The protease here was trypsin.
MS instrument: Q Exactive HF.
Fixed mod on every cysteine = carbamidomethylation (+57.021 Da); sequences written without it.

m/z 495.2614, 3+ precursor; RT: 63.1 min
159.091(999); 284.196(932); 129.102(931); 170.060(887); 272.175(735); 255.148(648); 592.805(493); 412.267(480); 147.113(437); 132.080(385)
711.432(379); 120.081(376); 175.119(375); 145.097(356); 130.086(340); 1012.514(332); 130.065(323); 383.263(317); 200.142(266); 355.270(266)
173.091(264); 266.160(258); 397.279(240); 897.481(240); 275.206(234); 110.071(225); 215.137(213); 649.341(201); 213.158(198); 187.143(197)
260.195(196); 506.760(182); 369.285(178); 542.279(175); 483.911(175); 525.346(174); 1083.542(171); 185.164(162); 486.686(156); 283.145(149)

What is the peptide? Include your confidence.
WLTADGEWIHKK [0.99]

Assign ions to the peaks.
immonium W = 159.091, y1-H2O = 129.102, a2 = 272.175, y10(2+) = 592.805, y3 = 412.267, y1 = 147.113, y5 = 711.432, internal TA-CO = 145.097, y1-NH3 = 130.086, y8 = 1012.514, internal TA = 173.091, internal HK = 266.160, y7 = 897.481, y2 = 275.206, immonium H = 110.071, internal LT = 215.137, y11(2+) = 649.341, internal LT-CO = 187.143, y8(2+) = 506.760, y9(2+) = 542.279, y4 = 525.346, y9 = 1083.542

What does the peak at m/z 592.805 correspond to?
m/z 592.805, ion y10(2+), the last 10 residues (TADGEWIHKK), charge 2+.

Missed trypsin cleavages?
1, C-terminal to K11.

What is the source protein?
Carboxy-terminal processing protease (BATR1942_08490, A0ABM5LXJ9), residues 344 to 355.